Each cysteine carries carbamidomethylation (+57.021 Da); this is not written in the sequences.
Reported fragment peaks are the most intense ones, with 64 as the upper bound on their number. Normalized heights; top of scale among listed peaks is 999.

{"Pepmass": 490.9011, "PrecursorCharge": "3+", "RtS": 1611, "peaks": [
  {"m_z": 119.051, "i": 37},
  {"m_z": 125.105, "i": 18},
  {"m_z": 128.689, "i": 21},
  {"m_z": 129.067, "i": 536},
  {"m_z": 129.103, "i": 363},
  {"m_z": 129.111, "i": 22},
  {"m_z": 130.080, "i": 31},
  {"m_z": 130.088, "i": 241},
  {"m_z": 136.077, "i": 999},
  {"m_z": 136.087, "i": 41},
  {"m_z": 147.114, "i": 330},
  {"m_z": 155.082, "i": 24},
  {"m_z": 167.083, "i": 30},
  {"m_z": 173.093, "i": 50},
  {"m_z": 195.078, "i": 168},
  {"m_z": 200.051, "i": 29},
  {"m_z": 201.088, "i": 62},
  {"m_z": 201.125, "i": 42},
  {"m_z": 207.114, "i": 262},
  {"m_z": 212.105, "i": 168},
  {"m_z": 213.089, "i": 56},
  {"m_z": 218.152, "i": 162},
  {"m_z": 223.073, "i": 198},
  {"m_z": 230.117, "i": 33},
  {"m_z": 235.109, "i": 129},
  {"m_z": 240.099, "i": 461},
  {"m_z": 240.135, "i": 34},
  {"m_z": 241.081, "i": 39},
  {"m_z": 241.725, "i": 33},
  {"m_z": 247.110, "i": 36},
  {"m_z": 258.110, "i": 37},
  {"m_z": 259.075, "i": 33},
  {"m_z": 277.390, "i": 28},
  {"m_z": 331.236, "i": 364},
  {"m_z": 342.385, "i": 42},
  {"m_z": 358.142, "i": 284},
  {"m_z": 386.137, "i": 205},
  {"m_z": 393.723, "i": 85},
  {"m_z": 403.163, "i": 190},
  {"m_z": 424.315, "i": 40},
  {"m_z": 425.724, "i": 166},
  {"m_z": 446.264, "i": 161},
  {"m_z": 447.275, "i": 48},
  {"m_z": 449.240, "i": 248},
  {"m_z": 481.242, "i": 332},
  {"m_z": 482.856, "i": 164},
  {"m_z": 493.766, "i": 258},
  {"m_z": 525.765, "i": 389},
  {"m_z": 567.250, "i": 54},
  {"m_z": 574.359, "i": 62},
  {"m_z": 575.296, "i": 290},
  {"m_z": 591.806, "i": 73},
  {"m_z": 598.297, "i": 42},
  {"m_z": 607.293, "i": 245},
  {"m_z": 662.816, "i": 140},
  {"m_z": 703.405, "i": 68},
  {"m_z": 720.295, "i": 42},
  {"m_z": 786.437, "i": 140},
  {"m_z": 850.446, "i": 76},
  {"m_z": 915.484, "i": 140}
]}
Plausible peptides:
1. EQYAEM(+15.99)EKDLAK, probability 0.99
Modified residues: oxidation on M6
Formula: C62H99N15O24S
Matched intensity: 70%
Precursor neutral mass: 1469.681 Da
Order not shown by the fragments: E1-Q2, A4-E5
Peaks accounted for: 129.103 = y(1)-18; 130.088 = y(1)-17; 136.077 = immonium Y; 147.114 = y(1); 173.093 = internal AE-28; 201.088 = internal AE; 201.125 = y(2)-17; 207.114 = internal YA-28; 218.152 = y(2); 230.117 = a(2); 235.109 = internal YA; 240.099 = b(2)-18; 241.081 = b(2)-17; 258.110 = b(2); 331.236 = y(3); 393.723 = y(7)-64^2+; 403.163 = b(3)-18; 425.724 = y(7)^2+; 446.264 = y(4); 481.242 = y(8)-18^2+; 493.766 = y(9)-64^2+; 525.765 = y(9)^2+; 574.359 = y(5); 575.296 = y(10)-64^2+; 598.297 = y(10)-18^2+; 607.293 = y(10)^2+; 662.816 = y(11)-17^2+; 703.405 = y(6); 786.437 = y(7)-64; 850.446 = y(7); 915.484 = y(8)-64

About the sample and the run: Taxon: Homo sapiens. Protease used: trypsin. Note that fragmentation was by HCD.